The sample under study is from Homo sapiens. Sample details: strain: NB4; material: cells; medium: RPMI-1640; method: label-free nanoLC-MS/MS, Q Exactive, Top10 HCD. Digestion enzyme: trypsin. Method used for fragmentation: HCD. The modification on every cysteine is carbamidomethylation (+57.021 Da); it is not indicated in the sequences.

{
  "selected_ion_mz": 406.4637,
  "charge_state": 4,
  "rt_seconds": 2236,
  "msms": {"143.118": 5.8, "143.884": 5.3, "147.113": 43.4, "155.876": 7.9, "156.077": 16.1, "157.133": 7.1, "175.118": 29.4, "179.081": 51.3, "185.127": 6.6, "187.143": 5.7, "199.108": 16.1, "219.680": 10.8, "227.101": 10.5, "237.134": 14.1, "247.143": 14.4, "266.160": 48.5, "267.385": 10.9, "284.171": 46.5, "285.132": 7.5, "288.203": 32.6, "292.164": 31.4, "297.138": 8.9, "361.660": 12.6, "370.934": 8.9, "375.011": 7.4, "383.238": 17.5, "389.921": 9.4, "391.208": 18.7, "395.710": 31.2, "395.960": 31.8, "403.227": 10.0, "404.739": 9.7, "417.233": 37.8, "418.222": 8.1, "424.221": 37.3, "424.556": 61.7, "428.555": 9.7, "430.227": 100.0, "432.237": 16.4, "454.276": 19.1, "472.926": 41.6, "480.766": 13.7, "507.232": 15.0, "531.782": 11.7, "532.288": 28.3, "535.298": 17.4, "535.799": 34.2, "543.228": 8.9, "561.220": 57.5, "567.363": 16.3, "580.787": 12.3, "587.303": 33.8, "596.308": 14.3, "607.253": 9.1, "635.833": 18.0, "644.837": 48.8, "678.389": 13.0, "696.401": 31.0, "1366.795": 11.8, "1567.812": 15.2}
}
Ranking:
- [Carbamyl]-YKPETQHELAVHK, 0.99
Mods: carbamylation on the N-terminus
Chemical formula: C72H111N21O22
Monoisotopic mass: 1621.8213 Da
Precursor error: +2.7 ppm
Intensity explained: 49%
Bond coverage: 11 of 12
Protein match: Cell cycle checkpoint protein RAD17 (RAD17, O75943)
Observed mass: 1621.826 Da
Order taken from the database: T5-Q6
Interpreted peaks:
ion	m/z
y(1)+	147.11
int LA-CO	157.13
a(1)+	179.08
int LA	185.13
int PE-CO	199.11
int PE	227.10
int VH	237.13
y(2)-H2O+	266.16
y(2)+	284.17
y(3)+	383.24
y(7)++	417.23
y(11)+++	430.23
y(4)+	454.28
y(12)+++	472.93
y(9)++	531.78
y(5)+	567.36
y(10)-H2O++	587.30
y(10)++	596.31
y(11)-H2O++	635.83
y(11)++	644.84
y(6)-H2O+	678.39
y(6)+	696.40